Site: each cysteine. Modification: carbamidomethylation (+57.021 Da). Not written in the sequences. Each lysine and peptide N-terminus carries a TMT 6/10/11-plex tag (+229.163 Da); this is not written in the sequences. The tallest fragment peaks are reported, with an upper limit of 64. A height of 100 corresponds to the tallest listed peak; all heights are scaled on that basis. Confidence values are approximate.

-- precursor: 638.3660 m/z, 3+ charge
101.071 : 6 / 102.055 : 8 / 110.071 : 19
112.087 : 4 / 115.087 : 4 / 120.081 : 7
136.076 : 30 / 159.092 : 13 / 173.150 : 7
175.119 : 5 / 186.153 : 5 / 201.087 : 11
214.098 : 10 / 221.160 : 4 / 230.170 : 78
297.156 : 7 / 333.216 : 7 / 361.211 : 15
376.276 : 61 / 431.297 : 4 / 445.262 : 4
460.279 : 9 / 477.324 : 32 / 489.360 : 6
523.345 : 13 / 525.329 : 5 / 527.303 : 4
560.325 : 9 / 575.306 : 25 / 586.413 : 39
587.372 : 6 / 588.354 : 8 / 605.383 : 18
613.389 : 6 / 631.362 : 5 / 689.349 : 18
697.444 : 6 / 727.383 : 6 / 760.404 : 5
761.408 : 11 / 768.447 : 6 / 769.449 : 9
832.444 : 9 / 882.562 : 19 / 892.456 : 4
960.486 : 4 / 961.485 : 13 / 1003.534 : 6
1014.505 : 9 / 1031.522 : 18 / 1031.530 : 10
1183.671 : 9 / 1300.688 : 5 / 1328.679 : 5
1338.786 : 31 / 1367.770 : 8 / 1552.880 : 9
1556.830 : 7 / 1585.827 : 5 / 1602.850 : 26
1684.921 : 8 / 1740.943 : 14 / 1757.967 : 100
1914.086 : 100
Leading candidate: MVDNWRPAQPLK (99%)
PTMs: only the fixed ones
Formula: C81[13C]8H143N21[15N]2O21S
Error: +0.2 ppm
Matched intensity: 39%
From protein: Carbonic anhydrase 2 (CA2, P00918)
Protein's organism: Homo sapiens
Cleavage: one end was not made by the enzyme
What each peak is: 101.071 [immonium Q], 112.087 [immonium R-NH3], 159.092 [immonium W], 230.170 [whole tag], 297.156 [int. PAQ], 333.216 [a1], 361.211 [b1], 376.276 [y1], 460.279 [b2], 489.360 [y2], 575.306 [b3], 586.413 [y3], 689.349 [b4], 697.444 [y4-NH3], 760.404 [b11-H2O++], 882.562 [y6], 1003.534 [a6], 1014.505 [b6-NH3], 1031.530 [b6], 1338.786 [y9], 1552.880 [y11]

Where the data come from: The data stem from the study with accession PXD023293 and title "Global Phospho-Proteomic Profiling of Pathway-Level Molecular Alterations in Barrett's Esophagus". The specimen is from Homo sapiens. Recorded for this sample: material: esophageal biopsy; multiplexed: Barrett's esophagus, paired adjacent normal and non-Barrett's control biopsies. The digest was prepared with trypsin. The measurements were made on Q Exactive HF-X. Processing: isotope clusters collapsed and converted to charge 1; other peaks left as measured.